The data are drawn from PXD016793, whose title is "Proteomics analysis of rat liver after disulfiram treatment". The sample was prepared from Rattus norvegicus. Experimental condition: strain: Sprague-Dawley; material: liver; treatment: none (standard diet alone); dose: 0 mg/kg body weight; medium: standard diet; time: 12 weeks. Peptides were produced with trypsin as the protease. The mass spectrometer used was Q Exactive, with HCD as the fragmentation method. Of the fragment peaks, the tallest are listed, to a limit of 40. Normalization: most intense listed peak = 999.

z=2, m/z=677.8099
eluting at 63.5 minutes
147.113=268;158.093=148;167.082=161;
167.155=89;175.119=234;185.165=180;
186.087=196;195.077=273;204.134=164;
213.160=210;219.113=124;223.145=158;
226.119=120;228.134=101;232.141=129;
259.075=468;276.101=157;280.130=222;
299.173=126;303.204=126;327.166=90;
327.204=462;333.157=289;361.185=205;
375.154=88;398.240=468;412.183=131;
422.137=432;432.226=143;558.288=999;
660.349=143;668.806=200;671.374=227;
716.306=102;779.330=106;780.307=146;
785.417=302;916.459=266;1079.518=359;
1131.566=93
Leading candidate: QM(ox)YMNLPQGEK (99%)
Elemental formula: C57H91N15O19S2 | Explained intensity: 51% | Bonds covered: 6 of 10 | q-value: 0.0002 | Neutral mass: 1353.605 Da | Stretches of unproven order: Q1-M2, P7-E10
Identified fragments:
y5 558.288
b2-NH3 259.075
b3-NH3 422.137
y9 1079.518
y7 785.417
y1 147.113
y8 916.459
y6 671.374
prec-H2O²⁺ 668.806
internal-QG 186.087
b2 276.101
internal-QG-CO 158.093
b6-NH3 780.307
internal-PQGE 412.183
internal-PQ 226.119
internal-NL 228.134